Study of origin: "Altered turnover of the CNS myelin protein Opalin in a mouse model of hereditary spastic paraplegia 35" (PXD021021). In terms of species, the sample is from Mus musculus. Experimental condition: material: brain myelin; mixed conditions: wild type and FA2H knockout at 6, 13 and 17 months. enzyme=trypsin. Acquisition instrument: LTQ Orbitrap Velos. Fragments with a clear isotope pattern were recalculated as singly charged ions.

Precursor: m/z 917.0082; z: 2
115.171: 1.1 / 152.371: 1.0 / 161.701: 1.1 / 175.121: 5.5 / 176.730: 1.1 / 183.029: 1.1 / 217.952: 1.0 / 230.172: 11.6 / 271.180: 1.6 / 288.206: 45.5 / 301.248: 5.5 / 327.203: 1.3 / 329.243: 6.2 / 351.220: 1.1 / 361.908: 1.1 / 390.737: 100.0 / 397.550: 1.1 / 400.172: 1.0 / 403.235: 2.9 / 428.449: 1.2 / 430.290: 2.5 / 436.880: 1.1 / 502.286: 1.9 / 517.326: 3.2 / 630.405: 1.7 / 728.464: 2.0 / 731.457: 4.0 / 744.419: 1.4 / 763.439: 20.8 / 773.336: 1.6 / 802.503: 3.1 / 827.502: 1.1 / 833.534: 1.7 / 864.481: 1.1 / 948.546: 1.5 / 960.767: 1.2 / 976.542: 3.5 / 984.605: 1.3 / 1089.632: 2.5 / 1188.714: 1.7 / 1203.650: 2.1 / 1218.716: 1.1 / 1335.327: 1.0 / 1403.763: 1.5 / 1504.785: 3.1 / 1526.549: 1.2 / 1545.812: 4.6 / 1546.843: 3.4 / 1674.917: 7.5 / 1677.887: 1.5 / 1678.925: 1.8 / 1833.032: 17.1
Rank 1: (+229.16)-VTSLTAC(+71.04)LVNQN(+0.98)LR
Confidence: almost certain
Precursor mass error: -0.6 ppm
Share of listed intensity explained: 44%
Bond coverage: 12 of 13
Source protein: Thy-1 membrane glycoprotein (Thy1, P01831)
Neutral mass: 1832.002 Da
Residues the ladder does not order: N10-Q11
Labelled peaks: [(175.121, "y1"), (230.172, "whole tag"), (271.180, "y2-NH3"), (288.206, "y2"), (301.248, "a1"), (327.203, "internal-LVN"), (329.243, "b1"), (403.235, "y3"), (430.290, "b2"), (517.326, "b3"), (630.405, "b4"), (731.457, "b5"), (744.419, "y6"), (802.503, "b6"), (948.546, "a7"), (976.542, "b7"), (1089.632, "b8"), (1188.714, "b9"), (1403.763, "y12"), (1504.785, "y13"), (1545.812, "b12"), (1833.032, "prec")]